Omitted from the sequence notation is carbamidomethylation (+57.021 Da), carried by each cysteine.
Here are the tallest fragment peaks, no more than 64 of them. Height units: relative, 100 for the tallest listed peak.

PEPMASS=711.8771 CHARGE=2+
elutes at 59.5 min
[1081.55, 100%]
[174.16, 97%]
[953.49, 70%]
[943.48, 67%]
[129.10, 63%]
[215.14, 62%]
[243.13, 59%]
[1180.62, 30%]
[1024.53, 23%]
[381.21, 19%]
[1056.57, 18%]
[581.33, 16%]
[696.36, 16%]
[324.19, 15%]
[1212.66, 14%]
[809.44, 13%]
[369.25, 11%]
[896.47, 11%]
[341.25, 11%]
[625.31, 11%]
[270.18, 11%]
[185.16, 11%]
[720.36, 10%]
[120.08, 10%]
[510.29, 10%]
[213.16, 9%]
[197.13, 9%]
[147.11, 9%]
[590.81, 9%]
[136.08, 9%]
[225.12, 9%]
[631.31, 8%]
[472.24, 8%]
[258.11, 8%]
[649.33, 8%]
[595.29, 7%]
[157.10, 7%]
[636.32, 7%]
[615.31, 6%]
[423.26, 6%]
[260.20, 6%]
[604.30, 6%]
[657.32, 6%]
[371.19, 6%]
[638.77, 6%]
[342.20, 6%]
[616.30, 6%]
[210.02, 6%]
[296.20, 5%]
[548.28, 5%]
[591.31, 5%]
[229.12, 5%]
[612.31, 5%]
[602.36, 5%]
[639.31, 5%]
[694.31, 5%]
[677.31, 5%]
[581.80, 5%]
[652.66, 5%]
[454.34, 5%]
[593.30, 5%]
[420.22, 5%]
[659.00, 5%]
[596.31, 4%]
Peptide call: ELVGAGSLDASYLK
Probability correct: 99%
Modified residues: none
Molecular formula: C63H103N15O22
Monoisotopic mass: 1421.7402 Da
Mass error: -0.4 ppm
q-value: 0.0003
Species: Candida albicans
Fragment annotation:
1081.55	y11
953.49	y9
129.10	y1-H2O
215.14	a2
243.13	b2
1180.62	y12
1024.53	y10
381.21	b4-H2O
581.33	y5
696.36	y6
324.19	b3-H2O
809.44	y7
896.47	y8
270.18	int LVG
185.16	int LV-CO
510.29	y4
213.16	int LV
147.11	y1
590.81	y12++
136.08	imm. Y
225.12	b2-H2O
157.10	int VG
423.26	y3
260.20	y2
342.20	b3
229.12	int LD
581.80	y12-H2O++

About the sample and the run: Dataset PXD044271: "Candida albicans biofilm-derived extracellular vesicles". Sample origin: Candida albicans. Sample details: strain: SC5314; material: biofilm-derived extracellular vesicles; medium: RPMI 1640 with HEPES; time: 48 h biofilm growth. Protein cleavage by trypsin. The instrument was Q Exactive HF.